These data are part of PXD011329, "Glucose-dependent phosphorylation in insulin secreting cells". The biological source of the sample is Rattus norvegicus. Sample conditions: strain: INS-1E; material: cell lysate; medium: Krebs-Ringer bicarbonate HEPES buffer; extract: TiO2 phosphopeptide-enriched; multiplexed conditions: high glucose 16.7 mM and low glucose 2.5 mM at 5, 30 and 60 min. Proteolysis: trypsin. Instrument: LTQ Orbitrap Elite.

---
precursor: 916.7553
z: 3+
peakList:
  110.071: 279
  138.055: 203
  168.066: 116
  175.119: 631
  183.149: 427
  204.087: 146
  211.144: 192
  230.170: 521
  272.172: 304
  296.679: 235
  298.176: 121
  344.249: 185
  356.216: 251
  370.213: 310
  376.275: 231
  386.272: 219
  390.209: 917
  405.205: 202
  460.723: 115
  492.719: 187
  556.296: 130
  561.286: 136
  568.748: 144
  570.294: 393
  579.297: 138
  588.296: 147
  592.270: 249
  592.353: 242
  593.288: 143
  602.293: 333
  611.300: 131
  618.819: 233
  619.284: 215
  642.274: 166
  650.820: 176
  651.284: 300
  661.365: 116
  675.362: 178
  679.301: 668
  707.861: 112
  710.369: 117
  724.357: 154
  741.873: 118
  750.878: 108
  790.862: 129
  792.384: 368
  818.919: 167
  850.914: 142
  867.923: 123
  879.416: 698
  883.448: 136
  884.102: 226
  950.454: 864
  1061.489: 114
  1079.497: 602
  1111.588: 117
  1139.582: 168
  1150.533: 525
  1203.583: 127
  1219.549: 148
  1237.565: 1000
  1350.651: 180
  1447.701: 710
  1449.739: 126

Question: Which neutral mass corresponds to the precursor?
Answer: 2747.244 Da. Working: subtract the proton mass 1.00728 from the m/z, then multiply by 3.

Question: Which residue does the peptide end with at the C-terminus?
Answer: That is arginine (R).

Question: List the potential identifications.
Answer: (+229.16)-RHS(+79.97)FM(+15.99)STEPLSAEASLSSDSQR
Match probability: 0.99
Also possible: none in contention

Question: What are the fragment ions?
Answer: y1 +R = 175.12; y3 +SQ = 390.21; y5 +SD = 592.27; y6 +S = 679.30; y7 +L = 792.38; y8 +S = 879.42; y9 +A = 950.45; y10 +E = 1079.50; y11 +A = 1150.53; y12 +S = 1237.57; y12^2 = 619.28; y13 +L = 1350.65; y14 +P = 1447.70; y14^2 = 724.36; b1 +(+229.16)-R = 386.27; b5^2 = 492.72; b8^2 +STE = 651.28; y10-H2O = 1061.49; y12-H2O = 1219.55; b3-H3PO4 = 592.35; b3-H3PO4^2 = 296.68; b4-H3PO4^2 = 370.21; b8-H3PO4 = 1203.58; b8-H3PO4^2 = 602.29; b8-H2O^2 = 642.27; b9-H3PO4^2 = 650.82; b11-H3PO4^2 = 750.88; b11-H2O^2 = 790.86; b13-H3PO4^2 = 850.91; precursor-H3PO4^3 = 884.10; internal PL-CO = 183.15; internal PL = 211.14; internal PLS = 298.18; imm H = 110.07; tag ion = 230.17

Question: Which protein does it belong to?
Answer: RUN domain-containing protein 3A (Rundc3a, A6HJI8), residues 364 to 385 (shared; other genes: 1).